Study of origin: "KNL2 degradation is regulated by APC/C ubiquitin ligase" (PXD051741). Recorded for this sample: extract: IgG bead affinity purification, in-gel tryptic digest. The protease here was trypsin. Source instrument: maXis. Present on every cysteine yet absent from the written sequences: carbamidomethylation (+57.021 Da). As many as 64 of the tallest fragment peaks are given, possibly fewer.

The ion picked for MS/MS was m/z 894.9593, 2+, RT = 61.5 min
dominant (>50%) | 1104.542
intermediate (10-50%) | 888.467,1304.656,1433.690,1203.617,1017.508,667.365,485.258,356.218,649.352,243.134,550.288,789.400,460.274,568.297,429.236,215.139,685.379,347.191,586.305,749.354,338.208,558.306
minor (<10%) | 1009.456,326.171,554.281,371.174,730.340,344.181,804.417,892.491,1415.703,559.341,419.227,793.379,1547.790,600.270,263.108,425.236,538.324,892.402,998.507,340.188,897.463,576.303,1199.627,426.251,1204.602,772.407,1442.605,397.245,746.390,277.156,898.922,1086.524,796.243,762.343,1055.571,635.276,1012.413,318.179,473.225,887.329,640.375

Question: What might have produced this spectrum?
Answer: ELIETVSEVDDVLAEK
Confidence in the match: 99%
Competing matches: none close

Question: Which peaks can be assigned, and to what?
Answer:
a2: 215.139
b2: 243.134
IET-H2O internal: 326.171
b3-H2O: 338.208
IET internal: 344.181
y3: 347.191
b3: 356.218
y4: 460.274
b4: 485.258
y5: 559.341
b5-H2O: 568.297
b5: 586.305
b6-H2O: 667.365
b6: 685.379
b7: 772.407
y7: 789.400
y8: 888.467
y9: 1017.508
y10-H2O: 1086.524
y10: 1104.542
y11: 1203.617
y12: 1304.656
y13-H2O: 1415.703
y13: 1433.690